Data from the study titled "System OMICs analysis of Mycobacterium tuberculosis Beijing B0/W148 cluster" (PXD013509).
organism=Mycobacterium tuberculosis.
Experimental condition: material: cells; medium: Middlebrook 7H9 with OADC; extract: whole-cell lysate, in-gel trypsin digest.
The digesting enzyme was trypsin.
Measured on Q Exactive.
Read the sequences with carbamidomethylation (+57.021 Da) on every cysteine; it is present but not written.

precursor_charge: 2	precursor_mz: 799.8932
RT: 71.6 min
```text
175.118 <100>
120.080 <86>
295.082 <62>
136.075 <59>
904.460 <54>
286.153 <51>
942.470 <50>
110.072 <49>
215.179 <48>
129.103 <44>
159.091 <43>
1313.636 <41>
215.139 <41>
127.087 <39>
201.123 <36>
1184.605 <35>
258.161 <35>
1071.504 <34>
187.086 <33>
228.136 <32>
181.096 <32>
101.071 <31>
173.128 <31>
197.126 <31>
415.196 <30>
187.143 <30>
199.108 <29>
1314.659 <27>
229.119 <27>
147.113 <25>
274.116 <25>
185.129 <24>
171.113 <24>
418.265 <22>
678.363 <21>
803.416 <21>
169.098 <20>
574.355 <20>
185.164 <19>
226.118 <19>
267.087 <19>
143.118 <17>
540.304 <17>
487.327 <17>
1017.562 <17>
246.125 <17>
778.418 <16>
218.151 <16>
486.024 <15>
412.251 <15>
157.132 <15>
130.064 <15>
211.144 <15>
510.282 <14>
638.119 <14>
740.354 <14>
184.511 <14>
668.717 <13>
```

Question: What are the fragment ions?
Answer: {"y1": 175.118, "y6": 678.363, "y8": 942.470, "y9": 1071.504, "y10": 1184.605, "y11": 1313.636, "b2": 286.153, "b3": 415.196, "b6-H2O": 740.354, "a2": 258.161, "imm. F": 120.080, "imm. Y": 136.075, "imm. W": 159.091}

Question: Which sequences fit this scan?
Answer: VWELETYGALFDR
How sure: 99%

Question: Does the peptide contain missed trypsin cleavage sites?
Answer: The peptide contains none.

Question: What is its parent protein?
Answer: Succinate dehydrogenase flavoprotein subunit (CAB90_00283, A0A2I7W3C4), residues 98 to 110 (other genes whose proteins hold it: 2).

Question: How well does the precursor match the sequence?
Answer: m/z (calc) = 799.8961; error = -3.6 ppm.

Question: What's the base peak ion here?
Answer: The annotation at m/z 175.118 is y1, which stands for the last residue (R), charge 1+.